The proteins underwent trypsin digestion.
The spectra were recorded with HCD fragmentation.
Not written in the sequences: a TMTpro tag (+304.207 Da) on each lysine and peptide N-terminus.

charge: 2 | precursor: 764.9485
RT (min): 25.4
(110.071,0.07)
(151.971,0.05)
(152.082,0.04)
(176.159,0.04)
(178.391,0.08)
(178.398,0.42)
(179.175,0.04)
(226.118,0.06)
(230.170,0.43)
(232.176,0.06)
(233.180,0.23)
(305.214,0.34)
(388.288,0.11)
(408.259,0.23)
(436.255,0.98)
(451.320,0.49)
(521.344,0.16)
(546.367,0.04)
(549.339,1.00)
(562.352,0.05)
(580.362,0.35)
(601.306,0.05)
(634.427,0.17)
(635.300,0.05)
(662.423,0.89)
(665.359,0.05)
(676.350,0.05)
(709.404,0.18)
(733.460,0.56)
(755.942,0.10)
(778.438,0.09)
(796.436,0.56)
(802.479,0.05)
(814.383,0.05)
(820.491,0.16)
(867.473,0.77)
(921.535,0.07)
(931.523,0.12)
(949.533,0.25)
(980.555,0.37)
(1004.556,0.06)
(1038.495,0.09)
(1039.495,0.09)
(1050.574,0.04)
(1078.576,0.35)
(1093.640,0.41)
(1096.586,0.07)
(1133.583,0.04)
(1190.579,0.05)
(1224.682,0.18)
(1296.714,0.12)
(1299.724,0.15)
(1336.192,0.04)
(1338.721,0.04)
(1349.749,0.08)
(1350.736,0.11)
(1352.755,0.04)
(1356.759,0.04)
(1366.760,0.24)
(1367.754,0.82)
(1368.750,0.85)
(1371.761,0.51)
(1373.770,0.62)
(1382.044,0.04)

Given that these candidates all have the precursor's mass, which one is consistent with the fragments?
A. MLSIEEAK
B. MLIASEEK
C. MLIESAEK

B
Number of matched b and y ions: 6 for A, 14 for B and 10 for C.

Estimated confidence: confident
Fragment assignments:
- tag ion, 305.214
- a1, 408.259
- b1, 436.255
- y1, 451.320
- a2, 521.344
- b2, 549.339
- y2-H2O, 562.352
- y2, 580.362
- a3, 634.427
- b3, 662.423
- y3, 709.404
- b4, 733.460
- precursor-H2O(2+), 755.942
- y4, 796.436
- b5-H2O, 802.479
- b5, 820.491
- y5, 867.473
- a6, 921.535
- b6-H2O, 931.523
- b6, 949.533
- y6, 980.555
- b7, 1078.576
- y7, 1093.640